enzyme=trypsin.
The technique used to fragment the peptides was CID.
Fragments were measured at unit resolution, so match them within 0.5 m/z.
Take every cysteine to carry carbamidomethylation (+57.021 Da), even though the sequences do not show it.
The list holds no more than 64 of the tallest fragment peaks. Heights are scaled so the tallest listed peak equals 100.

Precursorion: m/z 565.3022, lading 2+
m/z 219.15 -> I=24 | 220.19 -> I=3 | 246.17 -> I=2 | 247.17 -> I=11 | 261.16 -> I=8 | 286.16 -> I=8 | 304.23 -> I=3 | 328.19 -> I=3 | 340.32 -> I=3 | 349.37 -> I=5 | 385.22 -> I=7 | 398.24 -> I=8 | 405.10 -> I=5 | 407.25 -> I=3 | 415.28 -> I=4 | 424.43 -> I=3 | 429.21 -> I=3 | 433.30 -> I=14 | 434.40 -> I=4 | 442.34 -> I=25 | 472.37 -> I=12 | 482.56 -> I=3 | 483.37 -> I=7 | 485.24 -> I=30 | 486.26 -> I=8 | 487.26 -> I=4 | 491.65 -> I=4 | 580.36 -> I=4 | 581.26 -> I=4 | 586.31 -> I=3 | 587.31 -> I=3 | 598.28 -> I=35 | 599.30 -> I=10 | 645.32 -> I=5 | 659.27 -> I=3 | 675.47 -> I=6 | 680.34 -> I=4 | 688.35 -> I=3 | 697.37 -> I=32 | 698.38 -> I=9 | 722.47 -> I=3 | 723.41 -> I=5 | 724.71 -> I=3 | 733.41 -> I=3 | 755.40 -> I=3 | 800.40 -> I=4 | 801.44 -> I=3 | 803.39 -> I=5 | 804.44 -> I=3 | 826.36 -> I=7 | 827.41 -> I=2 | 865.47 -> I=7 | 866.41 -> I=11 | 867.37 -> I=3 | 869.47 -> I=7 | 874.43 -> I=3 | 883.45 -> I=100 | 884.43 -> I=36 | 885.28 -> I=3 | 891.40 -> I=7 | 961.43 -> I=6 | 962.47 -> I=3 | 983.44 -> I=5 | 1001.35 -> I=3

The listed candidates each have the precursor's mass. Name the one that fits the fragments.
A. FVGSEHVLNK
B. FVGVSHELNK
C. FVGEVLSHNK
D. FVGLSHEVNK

C fits best.

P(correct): 99%
Peak labels: 883.45: y8, 884.43: y8 13C, 598.28: y5, 697.37: y6, 485.24: y4, 442.34: y8(2+), 219.15: a2, 433.30: b4, 247.17: b2, 866.41: y8-17, 599.30: y5 13C, 698.38: y6 13C, 398.24: y3, 486.26: y4 13C, 261.16: y2, 286.16: b3-18, 869.47: b8, 826.36: y7, 865.47: y8-18, 983.44: b9, 645.32: b6, 415.28: b4-18, 434.40: b4 13C, 580.36: y5-18, 680.34: y6-17, 867.37: y8-17 13C, 304.23: b3, 827.41: y7 13C